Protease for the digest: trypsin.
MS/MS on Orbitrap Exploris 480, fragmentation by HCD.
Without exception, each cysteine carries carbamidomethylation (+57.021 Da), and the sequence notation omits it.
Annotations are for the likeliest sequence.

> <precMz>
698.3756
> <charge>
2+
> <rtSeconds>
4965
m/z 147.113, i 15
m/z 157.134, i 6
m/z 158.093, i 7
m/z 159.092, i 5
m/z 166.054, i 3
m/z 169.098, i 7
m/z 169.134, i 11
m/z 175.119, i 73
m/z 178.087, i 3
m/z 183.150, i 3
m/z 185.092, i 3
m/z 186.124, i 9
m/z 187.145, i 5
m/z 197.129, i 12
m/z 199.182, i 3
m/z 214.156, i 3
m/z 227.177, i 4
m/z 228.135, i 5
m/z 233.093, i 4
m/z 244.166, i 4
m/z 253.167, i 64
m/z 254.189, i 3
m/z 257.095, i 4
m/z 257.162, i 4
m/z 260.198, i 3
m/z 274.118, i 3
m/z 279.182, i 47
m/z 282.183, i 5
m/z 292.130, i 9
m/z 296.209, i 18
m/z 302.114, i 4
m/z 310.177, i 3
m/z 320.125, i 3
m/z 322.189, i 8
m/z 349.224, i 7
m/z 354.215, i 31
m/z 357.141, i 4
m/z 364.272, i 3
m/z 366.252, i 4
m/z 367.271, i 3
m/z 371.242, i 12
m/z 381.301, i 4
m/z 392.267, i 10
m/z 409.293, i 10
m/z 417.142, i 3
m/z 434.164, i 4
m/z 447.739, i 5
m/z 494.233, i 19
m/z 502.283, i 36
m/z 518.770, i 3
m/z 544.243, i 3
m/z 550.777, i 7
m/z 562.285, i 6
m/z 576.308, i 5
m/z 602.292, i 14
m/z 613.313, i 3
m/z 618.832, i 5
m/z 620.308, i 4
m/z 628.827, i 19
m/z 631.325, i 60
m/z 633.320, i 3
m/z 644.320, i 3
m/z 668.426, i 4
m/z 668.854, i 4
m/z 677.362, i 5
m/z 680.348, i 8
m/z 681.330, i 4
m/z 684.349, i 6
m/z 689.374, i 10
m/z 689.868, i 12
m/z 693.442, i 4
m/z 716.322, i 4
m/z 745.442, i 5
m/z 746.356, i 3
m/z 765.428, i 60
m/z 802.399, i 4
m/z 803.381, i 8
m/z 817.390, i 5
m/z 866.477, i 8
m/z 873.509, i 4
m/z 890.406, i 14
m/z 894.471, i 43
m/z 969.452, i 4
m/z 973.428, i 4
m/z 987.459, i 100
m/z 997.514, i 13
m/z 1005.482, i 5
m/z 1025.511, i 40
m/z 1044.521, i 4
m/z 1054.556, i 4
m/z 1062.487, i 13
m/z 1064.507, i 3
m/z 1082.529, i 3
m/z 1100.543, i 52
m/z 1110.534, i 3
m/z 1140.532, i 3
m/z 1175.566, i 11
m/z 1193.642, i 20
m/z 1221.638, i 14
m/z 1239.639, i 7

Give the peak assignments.
y1 175.119; y3 371.242; y4 502.283; y5 631.325; y6 746.356; y7 803.381; y8 890.406; y9 987.459; y9^2 494.233; y10 1100.543; y10^2 550.777; y11^2 628.827; b2 296.209; b3 409.293; b7 765.428; b8 894.471; b8^2 447.739; b9 1025.511; b11 1221.638; y1-NH3 158.093; y2-NH3 257.162; y3-NH3 354.215; y5-H2O 613.313; y9-H2O 969.452; y10-H2O 1082.529; y11-NH3^2 620.308; b2-NH3 279.182; b3-NH3 392.267; a3 381.301; a8 866.477; a9 997.514; a11 1193.642; prec-H2O^2 689.374; prec-NH3^2 689.868; internal-PV-CO 169.134; internal-PS 185.092; internal-PV 197.129; internal-PSGD 357.141

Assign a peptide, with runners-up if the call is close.
[+26.0157]-IRLPSGDEMPVR - very likely, 85% / another sequence or form - long shot, 15%

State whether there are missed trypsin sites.
Missed cleavages: 1; C-terminal to R2.

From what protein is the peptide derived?
Sex-specific storage-protein 1 (SP1, P09179), residues 308 to 319; the same sequence is also encoded elsewhere (other genes: 1).

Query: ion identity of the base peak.
m/z 987.459 corresponds to y9, i.e. the last 9 residues (PSGDEMPVR), charge 1+.